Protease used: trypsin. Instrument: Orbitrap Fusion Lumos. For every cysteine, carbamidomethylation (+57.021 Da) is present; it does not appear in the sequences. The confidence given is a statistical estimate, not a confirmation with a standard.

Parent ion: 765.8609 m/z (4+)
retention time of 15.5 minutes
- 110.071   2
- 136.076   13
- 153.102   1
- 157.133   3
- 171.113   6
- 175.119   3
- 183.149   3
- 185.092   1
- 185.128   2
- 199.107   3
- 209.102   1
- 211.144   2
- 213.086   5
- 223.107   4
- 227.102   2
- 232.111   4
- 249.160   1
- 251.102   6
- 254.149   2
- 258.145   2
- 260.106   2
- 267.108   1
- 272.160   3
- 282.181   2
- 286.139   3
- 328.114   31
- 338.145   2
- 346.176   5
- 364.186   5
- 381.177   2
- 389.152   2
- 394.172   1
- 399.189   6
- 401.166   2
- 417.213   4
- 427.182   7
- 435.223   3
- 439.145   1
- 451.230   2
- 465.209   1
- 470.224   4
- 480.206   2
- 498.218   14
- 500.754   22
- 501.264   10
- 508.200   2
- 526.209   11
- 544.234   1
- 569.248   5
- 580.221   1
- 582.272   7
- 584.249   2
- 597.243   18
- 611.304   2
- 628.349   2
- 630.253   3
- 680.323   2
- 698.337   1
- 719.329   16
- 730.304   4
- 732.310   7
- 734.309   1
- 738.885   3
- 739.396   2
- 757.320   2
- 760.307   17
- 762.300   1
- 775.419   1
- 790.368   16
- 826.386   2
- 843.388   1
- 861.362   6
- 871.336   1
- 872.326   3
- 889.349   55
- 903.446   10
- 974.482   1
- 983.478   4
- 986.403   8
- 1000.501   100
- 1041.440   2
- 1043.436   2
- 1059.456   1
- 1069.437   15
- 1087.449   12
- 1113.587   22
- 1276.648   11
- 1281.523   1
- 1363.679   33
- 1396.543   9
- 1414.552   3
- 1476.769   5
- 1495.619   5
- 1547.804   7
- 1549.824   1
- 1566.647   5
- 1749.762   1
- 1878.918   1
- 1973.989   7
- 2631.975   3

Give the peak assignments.
110.071 immonium H; 136.076 immonium Y; 157.133 int. AI-28; 171.113 int. VA; 175.119 y_1; 183.149 int. LP-28; 185.092 int. PD-28; 185.128 int. AI; 199.107 int. PT; 209.102 int. HA; 211.144 int. LP; 213.086 int. PD; 223.107 int. SY-28; 227.102 int. EP; 232.111 a_2; 251.102 int. SY; 254.149 int. AIS-18; 260.106 b_2; 267.108 int. EH; 272.160 int. AIS; 282.181 int. PLA; 286.139 int. DVA; 328.114 int. PDD; 338.145 int. EHA; 346.176 int. ISY-18; 364.186 int. ISY; 389.152 b_3; 401.166 int. DDVA; 427.182 int. PDDV; 435.223 int. AISY; 451.230 y_3; 498.218 int. PDDVA; 500.754 y_8^2+; 508.200 b_4-18; 526.209 b_4; 544.234 b_9^2+; 569.248 a_5; 582.272 y_4; 597.243 b_5; 611.304 int. PDDVAI; 719.329 y_5; 732.310 a_6; 738.885 y_12^2+; 757.320 b_13^2+; 760.307 b_6; 790.368 y_6; 871.336 b_7-18; 889.349 b_7; 903.446 y_7; 983.478 y_8-17; 986.403 b_8; 1000.501 y_8; 1059.456 a_9; 1069.437 b_9-18; 1087.449 b_9; 1113.587 y_9; 1276.648 y_10; 1281.523 b_11-18; 1363.679 y_11; 1396.543 b_12-18; 1414.552 b_12; 1476.769 y_12; 1495.619 b_13-18; 1547.804 y_13; 1566.647 b_14-18; 1973.989 y_17

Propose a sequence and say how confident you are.
* CVEHAYEPTPDDVAISYLPLAHMFER (high, 99%)

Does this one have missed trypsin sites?
It has none.